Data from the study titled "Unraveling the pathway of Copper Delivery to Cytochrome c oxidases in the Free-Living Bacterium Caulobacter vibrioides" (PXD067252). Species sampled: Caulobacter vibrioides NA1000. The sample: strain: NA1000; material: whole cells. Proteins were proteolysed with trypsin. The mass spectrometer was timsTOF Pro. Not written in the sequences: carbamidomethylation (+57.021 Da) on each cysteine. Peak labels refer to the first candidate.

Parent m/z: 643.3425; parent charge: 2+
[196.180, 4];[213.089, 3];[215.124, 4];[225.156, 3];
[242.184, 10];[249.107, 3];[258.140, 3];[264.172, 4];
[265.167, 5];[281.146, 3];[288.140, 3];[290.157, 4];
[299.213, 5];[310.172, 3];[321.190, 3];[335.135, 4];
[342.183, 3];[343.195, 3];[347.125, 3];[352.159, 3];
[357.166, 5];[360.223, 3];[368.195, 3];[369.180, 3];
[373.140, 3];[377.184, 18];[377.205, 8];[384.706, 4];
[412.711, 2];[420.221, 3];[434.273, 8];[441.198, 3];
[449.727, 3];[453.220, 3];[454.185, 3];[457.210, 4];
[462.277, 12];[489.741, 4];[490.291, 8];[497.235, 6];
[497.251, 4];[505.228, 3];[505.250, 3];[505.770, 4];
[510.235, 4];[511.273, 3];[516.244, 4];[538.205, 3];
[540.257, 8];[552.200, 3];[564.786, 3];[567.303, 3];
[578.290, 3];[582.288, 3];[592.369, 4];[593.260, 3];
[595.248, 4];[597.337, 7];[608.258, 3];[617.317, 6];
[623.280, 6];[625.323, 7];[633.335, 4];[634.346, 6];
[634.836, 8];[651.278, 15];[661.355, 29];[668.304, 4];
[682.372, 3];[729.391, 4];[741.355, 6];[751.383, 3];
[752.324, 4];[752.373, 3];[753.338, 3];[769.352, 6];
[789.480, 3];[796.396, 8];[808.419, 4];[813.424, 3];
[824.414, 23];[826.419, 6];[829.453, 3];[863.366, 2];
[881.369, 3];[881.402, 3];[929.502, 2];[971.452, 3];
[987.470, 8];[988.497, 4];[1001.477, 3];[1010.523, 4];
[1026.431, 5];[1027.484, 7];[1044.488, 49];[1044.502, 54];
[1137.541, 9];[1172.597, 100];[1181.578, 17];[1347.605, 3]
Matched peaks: 377.205 y3 +TEK | 490.291 y4 +L | 661.355 y6 +GN | 824.414 y7 +Y | 412.711 y7²⁺ | 987.470 y8 +Y | 1044.502 y9 +G | 1172.597 y10 +K | 242.184 b2 +LK | 299.213 b3 +G | 462.277 b4 +Y | 625.323 b5 +Y | 796.396 b7 +GN | 1010.523 b9 +LT | 505.770 b9²⁺ | 258.140 y2-H2O | 1027.484 y9-NH3 | 578.290 y10-NH3²⁺ | 225.156 b2-NH3 | 497.251 b9-NH3²⁺ | 434.273 a4 | 597.337 a5 | 634.346 precursor-H2O²⁺ | 634.836 precursor-NH3²⁺ | 335.135 internal YGN
Possible peptides:
1) LKGYYGNLTEK: 99%
Mods: none
Chemical formula: C59H92N14O18
Theoretical neutral mass: 1284.6714 Da
Mass error: -0.7 ppm
Matched intensity: 48%
Bonds covered: 8 of 10
Species: Caulobacter vibrioides
Order taken from the database: G6-N7, E10-K11